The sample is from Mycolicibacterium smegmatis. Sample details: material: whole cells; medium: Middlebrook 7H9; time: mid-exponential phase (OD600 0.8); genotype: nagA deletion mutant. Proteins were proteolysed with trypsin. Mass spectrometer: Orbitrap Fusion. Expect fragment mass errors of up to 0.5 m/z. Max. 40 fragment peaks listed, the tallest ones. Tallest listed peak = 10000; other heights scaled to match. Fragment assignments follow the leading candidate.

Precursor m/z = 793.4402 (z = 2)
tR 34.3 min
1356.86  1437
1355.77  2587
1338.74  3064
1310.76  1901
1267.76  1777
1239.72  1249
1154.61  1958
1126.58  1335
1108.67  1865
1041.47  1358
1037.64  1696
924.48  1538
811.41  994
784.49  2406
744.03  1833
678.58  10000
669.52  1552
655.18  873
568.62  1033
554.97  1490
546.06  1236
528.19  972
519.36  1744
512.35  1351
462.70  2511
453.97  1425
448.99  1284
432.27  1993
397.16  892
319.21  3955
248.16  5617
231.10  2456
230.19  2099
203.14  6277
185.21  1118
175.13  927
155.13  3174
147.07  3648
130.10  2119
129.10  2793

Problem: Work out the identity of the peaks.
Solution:
y1 147.07
y2 248.16
y3 319.21
y4 432.27
y13 1355.77
y13^2+ 678.58
y14^2+ 744.03
b2 231.10
b10 1041.47
b11 1154.61
b12 1267.76
b13 1338.74
y1-H2O 129.10
y2-H2O 230.19
y13-H2O^2+ 669.52
a2 203.14
a11 1126.58
a12 1239.72
a13 1310.76
parent-H2O^2+ 784.49
y13 isotope 1356.86

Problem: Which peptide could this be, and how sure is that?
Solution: VMPGNRPTTSILATK (99%)

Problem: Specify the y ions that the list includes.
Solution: y1, y2, y3, y4, y13 and y14.

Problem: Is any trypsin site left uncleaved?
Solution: Missed sites: 0.